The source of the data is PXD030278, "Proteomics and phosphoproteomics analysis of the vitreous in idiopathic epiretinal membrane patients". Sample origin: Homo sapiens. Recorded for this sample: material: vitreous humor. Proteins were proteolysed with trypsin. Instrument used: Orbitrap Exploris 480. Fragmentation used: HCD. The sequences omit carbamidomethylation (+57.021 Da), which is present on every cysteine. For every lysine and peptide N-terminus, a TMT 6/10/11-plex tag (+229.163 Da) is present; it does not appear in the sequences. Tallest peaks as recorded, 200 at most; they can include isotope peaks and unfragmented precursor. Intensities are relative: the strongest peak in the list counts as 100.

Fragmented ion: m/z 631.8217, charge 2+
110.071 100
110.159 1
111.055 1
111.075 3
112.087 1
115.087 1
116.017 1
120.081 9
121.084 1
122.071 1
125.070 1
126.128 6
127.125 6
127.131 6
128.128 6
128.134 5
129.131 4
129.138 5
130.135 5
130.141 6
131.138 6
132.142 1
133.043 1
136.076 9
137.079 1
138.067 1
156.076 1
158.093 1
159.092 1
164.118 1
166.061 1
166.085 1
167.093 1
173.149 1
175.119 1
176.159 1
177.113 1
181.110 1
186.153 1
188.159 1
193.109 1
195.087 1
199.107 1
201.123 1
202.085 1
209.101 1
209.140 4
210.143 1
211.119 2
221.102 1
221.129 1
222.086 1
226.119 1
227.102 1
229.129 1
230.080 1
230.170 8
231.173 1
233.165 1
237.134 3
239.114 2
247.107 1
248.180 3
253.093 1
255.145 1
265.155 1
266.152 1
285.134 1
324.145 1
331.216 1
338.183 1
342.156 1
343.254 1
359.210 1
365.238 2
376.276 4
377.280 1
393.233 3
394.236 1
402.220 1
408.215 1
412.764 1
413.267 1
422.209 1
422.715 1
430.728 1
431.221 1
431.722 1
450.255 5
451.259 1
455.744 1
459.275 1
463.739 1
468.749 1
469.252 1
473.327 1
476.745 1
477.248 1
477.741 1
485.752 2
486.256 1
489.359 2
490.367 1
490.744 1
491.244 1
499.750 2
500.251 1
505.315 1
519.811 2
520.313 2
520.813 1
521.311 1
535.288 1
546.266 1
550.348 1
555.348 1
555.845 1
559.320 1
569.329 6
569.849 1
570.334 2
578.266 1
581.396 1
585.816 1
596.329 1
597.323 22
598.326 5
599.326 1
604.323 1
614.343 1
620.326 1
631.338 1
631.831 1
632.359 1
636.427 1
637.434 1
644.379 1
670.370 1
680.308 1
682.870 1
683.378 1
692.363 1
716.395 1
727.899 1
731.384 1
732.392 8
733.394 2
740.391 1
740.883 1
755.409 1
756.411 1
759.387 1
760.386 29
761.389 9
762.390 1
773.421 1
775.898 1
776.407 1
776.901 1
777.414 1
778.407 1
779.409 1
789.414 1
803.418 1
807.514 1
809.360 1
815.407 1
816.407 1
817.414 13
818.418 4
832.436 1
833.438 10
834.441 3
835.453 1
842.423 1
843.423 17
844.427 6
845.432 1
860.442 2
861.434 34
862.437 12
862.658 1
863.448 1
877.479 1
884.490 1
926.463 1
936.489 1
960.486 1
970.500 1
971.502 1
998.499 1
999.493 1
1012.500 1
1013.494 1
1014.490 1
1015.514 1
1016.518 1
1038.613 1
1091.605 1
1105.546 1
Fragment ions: 110.071 = immonium H | 111.075 = immonium H 13C | 120.081 = immonium F | 121.084 = immonium F 13C | 126.128 = reporter | 127.125 = reporter | 127.131 = reporter | 128.128 = reporter | 128.134 = reporter | 129.131 = reporter | 129.138 = reporter | 130.135 = reporter | 130.141 = reporter | 131.138 = reporter | 132.142 = reporter 13C | 136.076 = immonium Y | 137.079 = immonium Y 13C | 166.085 = y1 | 209.140 = int(HV-CO) | 210.143 = int(HV-CO) 13C | 211.119 = int(TH-CO) | 221.102 = int(TH-H2O) | 230.170 = tag ion | 231.173 = tag ion 13C | 237.134 = int(HV) | 239.114 = int(TH) | 265.155 = y2 | 338.183 = int(THV) | 365.238 = a1 | 393.233 = b1 | 394.236 = b1 13C | 450.255 = b2 | 451.259 = b2 13C | 490.744 = b6-H2O²⁺ | 491.244 = b6-H2O²⁺ 13C | 499.750 = b6²⁺ | 500.251 = b6²⁺ 13C | 569.329 = a3 | 570.334 = a3 13C | 597.323 = b3 | 598.326 = b3 13C | 599.326 = b3 13C2 | 732.392 = a4 | 733.394 = a4 13C | 760.386 = b4 | 761.389 = b4 13C | 762.390 = b4 13C2 | 833.438 = a5 | 834.441 = a5 13C | 843.423 = b5-H2O | 844.427 = b5-H2O 13C | 845.432 = b5-H2O 13C2 | 861.434 = b5 | 862.437 = b5 13C | 863.448 = b5 13C2 | 970.500 = a6 | 971.502 = a6 13C | 998.499 = b6
Candidates, best first:
1) YGFYTHVF (firm, 99%)
PTMs: only the fixed ones
Calculated mass: 1261.6334 Da
Precursor mass error: -3.6 ppm
Share of listed intensity explained: 81%
Bond coverage: 7 of 7
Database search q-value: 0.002
Neutral mass: 1261.629 Da
Termini: one end was not made by the enzyme